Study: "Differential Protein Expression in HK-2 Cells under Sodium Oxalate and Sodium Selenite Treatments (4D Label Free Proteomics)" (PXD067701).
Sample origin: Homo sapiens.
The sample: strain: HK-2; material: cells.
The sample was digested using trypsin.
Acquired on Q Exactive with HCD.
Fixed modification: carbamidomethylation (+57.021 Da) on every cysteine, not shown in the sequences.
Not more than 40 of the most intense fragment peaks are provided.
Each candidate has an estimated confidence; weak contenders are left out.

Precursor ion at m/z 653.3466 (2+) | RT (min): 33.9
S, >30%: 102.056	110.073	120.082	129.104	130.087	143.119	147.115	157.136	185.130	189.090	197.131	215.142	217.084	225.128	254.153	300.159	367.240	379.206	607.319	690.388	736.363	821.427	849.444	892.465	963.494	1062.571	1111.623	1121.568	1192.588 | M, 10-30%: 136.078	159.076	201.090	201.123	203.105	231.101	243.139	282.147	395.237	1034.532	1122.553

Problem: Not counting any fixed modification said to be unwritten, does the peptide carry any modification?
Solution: No, none.

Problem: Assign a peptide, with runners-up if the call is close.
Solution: LASANLEEVTMK [near certain]

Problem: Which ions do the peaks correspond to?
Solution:
immonium E: 102.06
y1-H2O: 129.10
y1-NH3: 130.09
y1: 147.12
a2: 157.14
b2: 185.13
b3-H2O: 254.15
y3: 379.21
y5: 607.32
y6: 736.36
y7: 849.44
y8: 963.49
y9: 1034.53
y10: 1121.57

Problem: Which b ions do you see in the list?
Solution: b2.